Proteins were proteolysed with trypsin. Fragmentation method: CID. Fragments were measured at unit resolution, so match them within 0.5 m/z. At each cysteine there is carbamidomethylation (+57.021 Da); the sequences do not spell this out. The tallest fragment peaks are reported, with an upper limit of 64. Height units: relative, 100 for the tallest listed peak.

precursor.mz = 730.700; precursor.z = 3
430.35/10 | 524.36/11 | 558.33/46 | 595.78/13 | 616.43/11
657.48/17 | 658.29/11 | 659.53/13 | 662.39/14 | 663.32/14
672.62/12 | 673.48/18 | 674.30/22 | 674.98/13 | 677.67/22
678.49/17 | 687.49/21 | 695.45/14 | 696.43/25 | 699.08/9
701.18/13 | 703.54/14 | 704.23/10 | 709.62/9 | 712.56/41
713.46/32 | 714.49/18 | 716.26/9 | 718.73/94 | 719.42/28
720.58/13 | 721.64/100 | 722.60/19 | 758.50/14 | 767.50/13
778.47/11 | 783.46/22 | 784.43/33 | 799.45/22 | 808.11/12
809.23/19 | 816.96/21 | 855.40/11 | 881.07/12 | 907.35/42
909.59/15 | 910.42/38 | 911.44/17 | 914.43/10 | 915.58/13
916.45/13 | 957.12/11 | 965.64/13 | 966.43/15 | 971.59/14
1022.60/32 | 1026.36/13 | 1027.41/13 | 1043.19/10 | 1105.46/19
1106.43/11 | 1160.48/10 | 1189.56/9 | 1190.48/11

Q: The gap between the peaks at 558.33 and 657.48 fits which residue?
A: The gap equals 99.15 and corresponds to valine (V), which has a residue mass of 99.07.

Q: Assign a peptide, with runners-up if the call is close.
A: QHLLSGGDYGDTM[Oxidation]AAVQGLLK 99%

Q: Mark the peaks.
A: 558.33: y5, 1022.60: b20²⁺, 696.43: b13²⁺, 799.45: y8, 816.96: b16²⁺, 657.48: y6, 909.59: b18²⁺, 971.59: b9, 767.50: b15²⁺, 881.07: b17²⁺, 524.36: y10²⁺, 430.35: y4

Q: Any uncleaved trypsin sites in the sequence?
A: Missed cleavages: none.

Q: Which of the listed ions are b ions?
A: b9, b13, b15, b16, b17, b18 and b20.

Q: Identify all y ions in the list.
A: y4, y5, y6, y8 and y10.